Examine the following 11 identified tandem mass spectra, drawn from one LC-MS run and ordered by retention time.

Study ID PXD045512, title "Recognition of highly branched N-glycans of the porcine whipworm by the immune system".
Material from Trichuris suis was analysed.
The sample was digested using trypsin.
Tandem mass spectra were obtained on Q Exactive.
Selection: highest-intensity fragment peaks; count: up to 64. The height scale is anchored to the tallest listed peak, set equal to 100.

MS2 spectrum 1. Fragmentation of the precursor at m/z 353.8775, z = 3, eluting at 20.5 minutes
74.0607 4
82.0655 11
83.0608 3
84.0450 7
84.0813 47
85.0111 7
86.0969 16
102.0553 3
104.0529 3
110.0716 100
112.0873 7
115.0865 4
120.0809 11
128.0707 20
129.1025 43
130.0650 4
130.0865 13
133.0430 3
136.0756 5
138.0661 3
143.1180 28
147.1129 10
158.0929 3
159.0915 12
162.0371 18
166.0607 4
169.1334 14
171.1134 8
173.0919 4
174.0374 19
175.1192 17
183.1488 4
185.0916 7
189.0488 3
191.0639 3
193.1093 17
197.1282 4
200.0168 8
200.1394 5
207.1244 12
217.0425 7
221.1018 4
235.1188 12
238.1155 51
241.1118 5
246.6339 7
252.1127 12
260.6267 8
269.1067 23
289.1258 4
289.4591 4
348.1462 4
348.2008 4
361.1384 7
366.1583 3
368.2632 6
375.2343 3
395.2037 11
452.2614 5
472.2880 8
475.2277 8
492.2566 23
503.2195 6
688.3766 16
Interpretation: RQFRPLSR
Confidence: strong
Ions assigned: 175.1192 is y1 | 86.0969 is immonium L/I | 120.0809 is immonium F | 472.2880 is y4 | 84.0450 is immonium Q-NH3 | 112.0873 is immonium R-NH3 | 452.2614 is y7++ | 348.2008 is p-NH3+++ | 158.0929 is y1-NH3 | 375.2343 is y3

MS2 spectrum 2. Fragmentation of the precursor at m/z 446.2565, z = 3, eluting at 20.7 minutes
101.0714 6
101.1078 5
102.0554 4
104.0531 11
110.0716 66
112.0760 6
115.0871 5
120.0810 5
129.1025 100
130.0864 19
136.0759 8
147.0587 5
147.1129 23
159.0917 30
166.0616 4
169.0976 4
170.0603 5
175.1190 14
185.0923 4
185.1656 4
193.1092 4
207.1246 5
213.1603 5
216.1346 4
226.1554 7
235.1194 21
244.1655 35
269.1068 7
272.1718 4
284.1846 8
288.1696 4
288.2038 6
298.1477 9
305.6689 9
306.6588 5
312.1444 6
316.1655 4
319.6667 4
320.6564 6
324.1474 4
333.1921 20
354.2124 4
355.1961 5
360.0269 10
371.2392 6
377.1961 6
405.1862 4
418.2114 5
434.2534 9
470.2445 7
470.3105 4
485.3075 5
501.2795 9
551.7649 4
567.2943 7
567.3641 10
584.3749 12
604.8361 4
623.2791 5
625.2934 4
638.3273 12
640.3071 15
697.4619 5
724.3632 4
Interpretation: KGETSHIVLQPK
Confidence: very strong
Ions assigned: 129.1025 is y1-H2O | 110.0716 is immonium H | 244.1655 is y2 | 147.1129 is y1 | 130.0864 is y1-NH3 | 640.3071 is b6 | 584.3749 is y5 | 226.1554 is y2-H2O | 312.1444 is b6-NH3++ | 101.0714 is immonium Q | 377.1961 is b7++ | 320.6564 is b6++ | 623.2791 is b6-NH3 | 697.4619 is y6 | 485.3075 is y4 | 101.1078 is a1 | 355.1961 is y3-NH3 | 604.8361 is y11++ | 354.2124 is y3-H2O | 169.0976 is b2-NH3 | 102.0554 is immonium E

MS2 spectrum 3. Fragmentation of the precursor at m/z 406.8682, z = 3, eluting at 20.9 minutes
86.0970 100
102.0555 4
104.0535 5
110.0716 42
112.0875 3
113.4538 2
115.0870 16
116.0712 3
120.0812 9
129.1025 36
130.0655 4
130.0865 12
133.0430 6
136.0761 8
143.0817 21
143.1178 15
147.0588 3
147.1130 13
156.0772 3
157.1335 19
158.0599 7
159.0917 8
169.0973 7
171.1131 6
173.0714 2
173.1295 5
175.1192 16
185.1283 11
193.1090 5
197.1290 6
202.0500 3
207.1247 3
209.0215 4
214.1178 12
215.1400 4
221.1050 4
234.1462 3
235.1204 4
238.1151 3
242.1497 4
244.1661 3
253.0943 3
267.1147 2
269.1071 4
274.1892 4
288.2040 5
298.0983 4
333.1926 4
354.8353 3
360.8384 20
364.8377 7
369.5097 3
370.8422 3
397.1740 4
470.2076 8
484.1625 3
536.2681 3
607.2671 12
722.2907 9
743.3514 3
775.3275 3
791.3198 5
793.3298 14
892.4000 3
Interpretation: IAAAVADHC(+57.02)YK
Confidence: very strong
Ions assigned: 86.0970 is immonium L/I | 110.0716 is immonium H | 129.1025 is y1-H2O | 143.0817 is int(AA) | 157.1335 is a2 | 115.0870 is int(AA-CO) | 143.1178 is int(AV-CO) | 793.3298 is y6 | 147.1130 is y1 | 130.0865 is y1-NH3 | 214.1178 is int(AAA) | 607.2671 is y4 | 185.1283 is b2 | 722.2907 is y5 | 470.2076 is y3 | 136.0761 is immonium Y | 171.1131 is int(AV) | 133.0430 is immonium C(cam) | 298.0983 is int(HC(+57.02)) | 242.1497 is int(AAV) | 253.0943 is int(DH) | 775.3275 is y6-H2O | 484.1625 is int(ADHC(+57.02)) | 892.4000 is y7

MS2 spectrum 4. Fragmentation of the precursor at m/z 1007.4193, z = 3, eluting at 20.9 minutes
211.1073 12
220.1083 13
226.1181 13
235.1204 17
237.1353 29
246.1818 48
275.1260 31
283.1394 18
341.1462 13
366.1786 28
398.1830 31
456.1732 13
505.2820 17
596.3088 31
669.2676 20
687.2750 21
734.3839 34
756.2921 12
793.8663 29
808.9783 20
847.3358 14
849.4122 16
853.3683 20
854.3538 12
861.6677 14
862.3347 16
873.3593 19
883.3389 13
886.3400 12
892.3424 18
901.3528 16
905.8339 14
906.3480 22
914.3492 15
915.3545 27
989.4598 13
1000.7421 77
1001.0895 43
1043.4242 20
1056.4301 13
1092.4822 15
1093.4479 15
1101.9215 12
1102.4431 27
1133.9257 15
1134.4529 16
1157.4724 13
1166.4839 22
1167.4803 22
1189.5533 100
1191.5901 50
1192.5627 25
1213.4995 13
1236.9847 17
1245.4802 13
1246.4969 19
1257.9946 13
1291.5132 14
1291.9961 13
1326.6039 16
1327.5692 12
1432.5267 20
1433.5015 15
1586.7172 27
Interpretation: EVGDKC(+57.02)KC(+57.02)C(+57.02)C(+57.02)HPYHPNEDGTAC(+57.02)VVK
Confidence: strong
Ions assigned: 1189.5533 is y11 | 246.1818 is y2 | 734.3839 is y7 | 398.1830 is int(HPY) | 793.8663 is y14++ | 1586.7172 is y14 | 1102.4431 is y18++ | 1166.4839 is y19++ | 1246.4969 is y20++ | 505.2820 is y4 | 849.4122 is y8 | 1326.6039 is y12 | 1092.4822 is y10 | 1093.4479 is y18-H2O++ | 1157.4724 is y19-H2O++ | 456.1732 is int(PNED) | 341.1462 is int(PNE) | 211.1073 is b2-H2O

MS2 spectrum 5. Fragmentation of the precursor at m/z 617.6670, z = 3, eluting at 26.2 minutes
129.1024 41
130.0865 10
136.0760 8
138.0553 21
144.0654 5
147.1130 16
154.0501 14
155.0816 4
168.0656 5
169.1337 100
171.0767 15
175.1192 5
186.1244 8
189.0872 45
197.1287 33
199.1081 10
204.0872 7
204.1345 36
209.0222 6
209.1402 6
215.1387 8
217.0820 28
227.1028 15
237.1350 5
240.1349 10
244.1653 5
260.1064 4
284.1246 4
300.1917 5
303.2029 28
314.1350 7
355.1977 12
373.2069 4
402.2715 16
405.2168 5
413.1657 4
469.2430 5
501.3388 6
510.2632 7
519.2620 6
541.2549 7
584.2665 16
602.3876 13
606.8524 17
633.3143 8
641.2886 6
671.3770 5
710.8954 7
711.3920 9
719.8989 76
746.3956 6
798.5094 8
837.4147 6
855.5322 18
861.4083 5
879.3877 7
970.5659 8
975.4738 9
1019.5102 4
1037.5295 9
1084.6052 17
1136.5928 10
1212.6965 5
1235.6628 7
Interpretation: SEPVPEKNDGPVTVVVGK
Confidence: very strong
Ions assigned: 169.1337 is int(PV-CO) | 719.8989 is y14++ | 189.0872 is a2 | 129.1024 is y1-H2O | 204.1345 is y2 | 197.1287 is int(PV) | 217.0820 is b2 | 303.2029 is y3 | 855.5322 is y9 | 1084.6052 is y11 | 606.8524 is y12++ | 402.2715 is y4 | 584.2665 is int(PEKND) | 147.1130 is y1 | 227.1028 is int(EP) | 602.3876 is y6 | 355.1977 is int(PEK) | 130.0865 is y1-NH3 | 199.1081 is int(EP-CO) | 711.3920 is y14-NH3++ | 798.5094 is y8 | 970.5659 is y10 | 186.1244 is y2-H2O | 314.1350 is b3 | 710.8954 is y14-H2O++ | 501.3388 is y5 | 641.2886 is int(PEKNDG) | 671.3770 is y13++ | 1212.6965 is y12 | 469.2430 is int(PEKN) | 300.1917 is int(VTV) | 155.0816 is int(GP)

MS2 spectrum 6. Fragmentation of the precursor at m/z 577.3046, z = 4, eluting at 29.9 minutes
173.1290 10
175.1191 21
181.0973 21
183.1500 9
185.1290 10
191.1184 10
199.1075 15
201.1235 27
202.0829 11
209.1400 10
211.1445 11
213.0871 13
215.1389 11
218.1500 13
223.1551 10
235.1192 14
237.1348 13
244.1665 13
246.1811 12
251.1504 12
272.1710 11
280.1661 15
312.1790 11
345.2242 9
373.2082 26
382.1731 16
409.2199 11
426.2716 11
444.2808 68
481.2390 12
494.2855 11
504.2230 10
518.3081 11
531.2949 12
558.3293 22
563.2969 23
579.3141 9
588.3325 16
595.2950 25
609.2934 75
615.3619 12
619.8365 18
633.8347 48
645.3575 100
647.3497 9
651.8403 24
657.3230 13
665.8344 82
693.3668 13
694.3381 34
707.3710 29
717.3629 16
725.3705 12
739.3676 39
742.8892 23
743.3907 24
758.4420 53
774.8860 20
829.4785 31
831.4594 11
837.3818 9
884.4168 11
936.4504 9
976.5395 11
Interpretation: KM(+15.99)AQM(+15.99)NDRPIIFALSNPTVK
Confidence: strong
Ions assigned: 645.3575 is y6 | 665.8344 is b11++ | 609.2934 is b10++ | 444.2808 is y4 | 758.4420 is y7 | 739.3676 is b12++ | 829.4785 is y8 | 201.1235 is int(LS) | 558.3293 is y5 | 181.0973 is int(PT-H2O) | 774.8860 is b13++ | 199.1075 is int(PT) | 657.3230 is b11-NH3++ | 246.1811 is y2 | 426.2716 is y4-H2O | 976.5395 is y9 | 202.0829 is int(SN) | 211.1445 is int(PI) | 185.1290 is int(AL) | 504.2230 is b8++ | 173.1290 is int(LS-CO) | 183.1500 is int(PI-CO)

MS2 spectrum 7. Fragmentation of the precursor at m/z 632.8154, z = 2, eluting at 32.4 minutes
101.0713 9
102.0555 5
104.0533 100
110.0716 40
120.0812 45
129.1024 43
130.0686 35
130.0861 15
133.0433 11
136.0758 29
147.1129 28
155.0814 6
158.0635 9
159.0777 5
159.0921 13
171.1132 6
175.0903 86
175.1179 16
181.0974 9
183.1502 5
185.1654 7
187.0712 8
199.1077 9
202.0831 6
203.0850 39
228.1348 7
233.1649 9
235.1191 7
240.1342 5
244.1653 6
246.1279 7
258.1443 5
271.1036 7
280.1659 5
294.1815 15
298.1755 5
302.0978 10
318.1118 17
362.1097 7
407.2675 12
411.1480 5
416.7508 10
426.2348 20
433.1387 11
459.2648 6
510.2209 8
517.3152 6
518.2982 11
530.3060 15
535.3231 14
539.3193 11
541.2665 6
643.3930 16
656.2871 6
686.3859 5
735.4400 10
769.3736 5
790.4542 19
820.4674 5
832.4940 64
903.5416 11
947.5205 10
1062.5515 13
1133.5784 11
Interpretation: MADDPTVQLFK
Confidence: very strong
Ions assigned: 104.0533 is immonium M | 175.0903 is a2 | 832.4940 is y7 | 120.0812 is immonium F | 129.1024 is y1-H2O | 203.0850 is b2 | 147.1129 is y1 | 426.2348 is int(PTVQ) | 318.1118 is b3 | 130.0861 is y1-NH3 | 294.1815 is y2 | 535.3231 is y4 | 1062.5515 is y9 | 407.2675 is y3 | 1133.5784 is y10 | 518.2982 is y4-NH3 | 539.3193 is int(PTVQL) | 433.1387 is b4 | 735.4400 is y6 | 302.0978 is int(ADD) | 947.5205 is y8 | 416.7508 is y7++ | 199.1077 is int(PT) | 101.0713 is immonium Q | 181.0974 is int(PT-H2O) | 187.0712 is int(AD) | 228.1348 is int(VQ) | 517.3152 is y4-H2O | 171.1132 is int(PT-CO) | 280.1659 is int(PTV-H2O) | 298.1755 is int(PTV) | 159.0777 is int(AD-CO) | 686.3859 is int(PTVQLF)
Likely interfering peptide: SNC(+57.02)LFIAGNLR [z=2] - 175.1179 is y1 | 202.0831 is b2 | 459.2648 is y4 | 530.3060 is y5 | 643.3930 is y6 | 790.4542 is y7 | 903.5416 is y8

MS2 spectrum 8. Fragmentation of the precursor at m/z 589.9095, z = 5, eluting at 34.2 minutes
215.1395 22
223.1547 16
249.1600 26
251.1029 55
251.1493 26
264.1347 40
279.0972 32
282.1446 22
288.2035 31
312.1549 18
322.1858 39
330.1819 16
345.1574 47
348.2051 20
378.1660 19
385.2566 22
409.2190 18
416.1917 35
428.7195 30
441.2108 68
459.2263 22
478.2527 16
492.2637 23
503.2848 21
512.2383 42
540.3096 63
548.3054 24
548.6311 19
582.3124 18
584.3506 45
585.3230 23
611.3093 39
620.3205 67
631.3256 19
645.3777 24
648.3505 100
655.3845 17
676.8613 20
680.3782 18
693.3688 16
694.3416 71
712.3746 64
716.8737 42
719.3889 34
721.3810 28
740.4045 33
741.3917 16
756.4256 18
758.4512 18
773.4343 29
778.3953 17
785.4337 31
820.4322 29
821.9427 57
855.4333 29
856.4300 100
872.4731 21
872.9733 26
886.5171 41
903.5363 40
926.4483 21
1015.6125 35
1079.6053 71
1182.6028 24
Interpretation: APVDEVTVDYLTPLHIAAHYGHVQTAK
Confidence: strong
Ions assigned: 648.3505 is y12++ | 694.3416 is b7-H2O | 712.3746 is y19+++ | 821.9427 is y15++ | 716.8737 is y13++ | 512.2383 is b5 | 322.1858 is int(HIA) | 611.3093 is b6 | 740.4045 is y7 | 872.9733 is y16++ isotope | 548.3054 is y15+++ | 1182.6028 is y11 | 872.4731 is y16++ | 926.4483 is b9 | 348.2051 is int(PLH) | 378.1660 is int(VDY) | 312.1549 is int(PVD) | 478.2527 is y13+++

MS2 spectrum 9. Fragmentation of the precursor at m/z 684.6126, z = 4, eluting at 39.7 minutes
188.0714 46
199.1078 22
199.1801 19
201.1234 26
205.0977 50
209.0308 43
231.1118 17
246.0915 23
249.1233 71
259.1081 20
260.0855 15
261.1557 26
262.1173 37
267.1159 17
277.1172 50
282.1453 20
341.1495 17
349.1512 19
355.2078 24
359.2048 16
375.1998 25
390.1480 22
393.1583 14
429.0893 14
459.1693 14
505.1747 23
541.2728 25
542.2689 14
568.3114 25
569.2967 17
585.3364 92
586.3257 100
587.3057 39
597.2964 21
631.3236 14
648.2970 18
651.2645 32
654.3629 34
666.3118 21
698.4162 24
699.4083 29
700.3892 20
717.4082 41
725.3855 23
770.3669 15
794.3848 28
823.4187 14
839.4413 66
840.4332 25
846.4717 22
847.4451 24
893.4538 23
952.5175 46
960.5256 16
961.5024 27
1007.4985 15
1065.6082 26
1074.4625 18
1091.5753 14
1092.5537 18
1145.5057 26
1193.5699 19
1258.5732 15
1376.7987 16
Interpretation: SGDC(+57.02)VYVHGVALTPTILLNALADHAK
Confidence: strong
Ions assigned: 839.4413 is y8 | 952.5175 is y9 | 654.3629 is y6 | 201.1234 is y2-NH3 | 1065.6082 is y10 | 1145.5057 is b11 | 541.2728 is y5 | 355.2078 is y3 | 725.3855 is y7 | 1074.4625 is b10 | 1376.7987 is y13 | 260.0855 is b3 | 770.3669 is b15-H2O++ | 1258.5732 is b12

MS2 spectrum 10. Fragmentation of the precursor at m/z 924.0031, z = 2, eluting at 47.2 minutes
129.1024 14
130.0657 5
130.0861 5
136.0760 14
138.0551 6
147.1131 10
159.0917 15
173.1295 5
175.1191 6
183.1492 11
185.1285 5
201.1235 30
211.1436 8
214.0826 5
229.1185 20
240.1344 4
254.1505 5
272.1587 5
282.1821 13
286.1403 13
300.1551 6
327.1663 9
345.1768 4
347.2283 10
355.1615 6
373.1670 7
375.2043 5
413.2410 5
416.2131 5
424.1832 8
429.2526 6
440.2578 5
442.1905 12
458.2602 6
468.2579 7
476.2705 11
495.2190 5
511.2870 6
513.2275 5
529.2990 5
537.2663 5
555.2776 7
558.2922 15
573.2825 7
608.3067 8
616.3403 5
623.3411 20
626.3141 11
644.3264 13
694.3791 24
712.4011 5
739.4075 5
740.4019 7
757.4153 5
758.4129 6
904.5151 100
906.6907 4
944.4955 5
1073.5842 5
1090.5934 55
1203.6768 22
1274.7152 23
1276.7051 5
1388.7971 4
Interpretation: DLGSSLALWPIAFESLK
Confidence: very strong
Ions assigned: 904.5151 is y8 | 1090.5934 is y9 | 201.1235 is a2 | 694.3791 is y6 | 1274.7152 is y11 | 1203.6768 is y10 | 229.1185 is b2 | 623.3411 is y5 | 558.2922 is int(PIAFE) | 159.0917 is immonium W | 129.1024 is y1-H2O | 286.1403 is b3 | 644.3264 is b7 | 282.1821 is int(PIA) | 442.1905 is b5-H2O | 626.3141 is b7-H2O | 183.1492 is int(PI-CO) | 476.2705 is y4 | 147.1131 is y1 | 347.2283 is y3 | 211.1436 is int(PI) | 555.2776 is b6-H2O | 468.2579 is int(ALWP) | 573.2825 is b6 | 355.1615 is b4-H2O | 458.2602 is y4-H2O | 429.2526 is int(PIAF) | 185.1285 is int(LA) | 130.0861 is y1-NH3 | 272.1587 is int(SLA) | 757.4153 is b8 | 254.1505 is int(SLA-H2O) | 345.1768 is int(LGSS)

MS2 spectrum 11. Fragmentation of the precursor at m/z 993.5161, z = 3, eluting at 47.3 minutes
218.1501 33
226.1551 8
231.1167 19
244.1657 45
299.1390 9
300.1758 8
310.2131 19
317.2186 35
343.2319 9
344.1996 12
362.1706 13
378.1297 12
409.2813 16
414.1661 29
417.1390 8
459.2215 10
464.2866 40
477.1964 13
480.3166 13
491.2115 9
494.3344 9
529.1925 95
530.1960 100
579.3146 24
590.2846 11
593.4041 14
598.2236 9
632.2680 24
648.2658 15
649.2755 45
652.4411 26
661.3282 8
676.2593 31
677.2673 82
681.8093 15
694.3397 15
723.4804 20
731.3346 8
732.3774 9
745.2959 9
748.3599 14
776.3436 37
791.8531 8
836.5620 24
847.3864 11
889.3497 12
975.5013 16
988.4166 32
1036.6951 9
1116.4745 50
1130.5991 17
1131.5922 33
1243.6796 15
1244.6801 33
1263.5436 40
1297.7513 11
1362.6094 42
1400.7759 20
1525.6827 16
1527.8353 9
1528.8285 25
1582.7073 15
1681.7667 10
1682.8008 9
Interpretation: (-17.03)-QFSDHFSGVQFVYGVTC(+57.02)TVLAPVLVPK
Confidence: strong
Ions assigned: 1116.4745 is b10 | 244.1657 is y2 | 1362.6094 is b12 | 1263.5436 is b11 | 988.4166 is b9 | 652.4411 is y6 | 632.2680 is b11++ | 836.5620 is y8 | 723.4804 is y7 | 310.2131 is int(PVL) | 231.1167 is a2 | 1525.6827 is b13 | 409.2813 is int(PVLV) | 1582.7073 is b14 | 681.8093 is b12++ | 889.3497 is b8 | 1297.7513 is y12 | 1681.7667 is b15 | 745.2959 is b6 | 598.2236 is b5 | 343.2319 is y3 | 226.1551 is y2-H2O | 791.8531 is b14++